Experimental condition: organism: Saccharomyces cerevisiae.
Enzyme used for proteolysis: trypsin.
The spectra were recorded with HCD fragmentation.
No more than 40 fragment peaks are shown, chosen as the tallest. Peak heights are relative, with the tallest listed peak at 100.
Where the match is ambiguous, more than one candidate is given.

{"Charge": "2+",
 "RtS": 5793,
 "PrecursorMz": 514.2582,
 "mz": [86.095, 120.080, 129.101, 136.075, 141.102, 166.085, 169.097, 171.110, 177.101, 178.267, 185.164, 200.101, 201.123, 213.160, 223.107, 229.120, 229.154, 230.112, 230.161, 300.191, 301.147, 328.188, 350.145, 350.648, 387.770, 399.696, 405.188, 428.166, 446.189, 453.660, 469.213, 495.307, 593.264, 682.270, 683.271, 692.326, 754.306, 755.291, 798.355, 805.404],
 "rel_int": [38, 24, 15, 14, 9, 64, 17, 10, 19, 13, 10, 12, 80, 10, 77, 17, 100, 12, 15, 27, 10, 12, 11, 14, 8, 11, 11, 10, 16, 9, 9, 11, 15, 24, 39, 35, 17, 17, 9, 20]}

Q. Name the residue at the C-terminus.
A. Phenylalanine (F)

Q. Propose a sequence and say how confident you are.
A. SDKDFVIGF
Confidence in the match: near certain, 99%

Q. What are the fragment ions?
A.
| m/z | ion |
|---|---|
| 86.095 | L/I immonium |
| 120.080 | F immonium |
| 166.085 | y1 |
| 223.107 | y2 |
| 446.189 | b4 |
| 593.264 | b5 |
| 692.326 | b6 |
| 805.404 | b7 |

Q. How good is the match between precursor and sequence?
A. Computed m/z 514.2584, giving -0.4 ppm error.